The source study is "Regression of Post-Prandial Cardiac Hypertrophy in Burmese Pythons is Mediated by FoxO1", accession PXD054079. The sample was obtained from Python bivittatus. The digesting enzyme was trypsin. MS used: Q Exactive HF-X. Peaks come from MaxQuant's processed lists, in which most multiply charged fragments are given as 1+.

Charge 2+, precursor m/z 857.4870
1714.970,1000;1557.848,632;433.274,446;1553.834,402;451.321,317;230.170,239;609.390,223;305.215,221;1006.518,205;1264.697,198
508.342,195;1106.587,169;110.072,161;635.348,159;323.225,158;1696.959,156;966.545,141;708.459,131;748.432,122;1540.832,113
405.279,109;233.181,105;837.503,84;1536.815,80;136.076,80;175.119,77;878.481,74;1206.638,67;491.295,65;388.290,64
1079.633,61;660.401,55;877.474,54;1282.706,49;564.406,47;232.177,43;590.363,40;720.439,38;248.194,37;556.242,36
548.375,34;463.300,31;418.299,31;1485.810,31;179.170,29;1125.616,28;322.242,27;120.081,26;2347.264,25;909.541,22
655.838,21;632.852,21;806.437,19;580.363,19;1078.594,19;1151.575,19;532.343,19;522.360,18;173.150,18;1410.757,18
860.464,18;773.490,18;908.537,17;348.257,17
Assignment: (tmtpro)-QW(ox)IEEVTGK(tmtpro)
Confidence: 90%
Calculated monoisotopic mass: 1712.9594 Da; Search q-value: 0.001; Protein match: Calponin (CNN1, A0A9F2NI02); Residues: 36-44; Precursor neutral mass: 1712.959 Da; Order not shown by the fragments: none
Explained peaks:
305.215: cleaved tag
405.279: a1
433.274: b1
451.321: y1
508.342: y2
609.390: y3
635.348: b2
708.459: y4
720.439: a3
748.432: b3
837.503: y5
877.474: b4
966.545: y6
1006.518: b5
1079.633: y7
1206.638: b7